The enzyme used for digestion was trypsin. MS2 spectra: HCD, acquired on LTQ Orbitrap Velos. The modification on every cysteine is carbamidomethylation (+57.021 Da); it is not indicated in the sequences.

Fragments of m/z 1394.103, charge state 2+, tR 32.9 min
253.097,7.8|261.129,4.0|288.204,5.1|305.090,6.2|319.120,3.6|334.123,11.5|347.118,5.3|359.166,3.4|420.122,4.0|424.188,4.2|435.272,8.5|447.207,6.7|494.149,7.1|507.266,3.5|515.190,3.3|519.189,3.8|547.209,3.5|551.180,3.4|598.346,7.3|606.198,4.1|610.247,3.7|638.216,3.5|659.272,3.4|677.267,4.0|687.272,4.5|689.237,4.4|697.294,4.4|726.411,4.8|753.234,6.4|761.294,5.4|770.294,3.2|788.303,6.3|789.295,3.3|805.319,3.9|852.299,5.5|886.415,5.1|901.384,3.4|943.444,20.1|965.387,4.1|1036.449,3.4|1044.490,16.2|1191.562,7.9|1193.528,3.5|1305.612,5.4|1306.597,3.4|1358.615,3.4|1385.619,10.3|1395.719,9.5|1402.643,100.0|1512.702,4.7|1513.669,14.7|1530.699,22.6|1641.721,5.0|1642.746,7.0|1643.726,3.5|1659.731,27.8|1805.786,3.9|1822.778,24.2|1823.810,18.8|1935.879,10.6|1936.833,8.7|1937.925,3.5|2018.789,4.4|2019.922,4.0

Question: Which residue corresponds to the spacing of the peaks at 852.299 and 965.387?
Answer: The distance between the peaks is 113.088, which fits the residue mass of leucine or isoleucine (L/I), 113.084.

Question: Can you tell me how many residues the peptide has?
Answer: It contains 22 residues.

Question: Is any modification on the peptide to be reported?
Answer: Yes. The peptide carries the following: oxidation on M7.

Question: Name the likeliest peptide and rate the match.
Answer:
1. VDSGCWM[Oxidation]LYEQPNFTGCQYFLR, probability 99%

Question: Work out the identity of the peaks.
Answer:
y2 288.204
internal SGC 305.090
internal CW-CO 319.120
internal WM[Oxidation] 334.123
internal CW 347.118
internal M[Oxidation]LY 424.188
y3 435.272
internal WM[Oxidation]L 447.207
internal CWM[Oxidation] 494.149
b5 519.189
y4 598.346
internal PNFTGC 677.267
b7-CH4SO 788.303
b7 852.299
y6 886.415
b8-CH4SO 901.384
y7 943.444
b8 965.387
y8 1044.490
y9 1191.562
y10 1305.612
y11-NH3 1385.619
y11 1402.643
y12-H2O 1512.702
y12-NH3 1513.669
y12 1530.699
y13-H2O 1641.721
y13-NH3 1642.746
y13 1659.731
y14-NH3 1805.786
y15 1935.879

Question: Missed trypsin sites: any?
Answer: None present.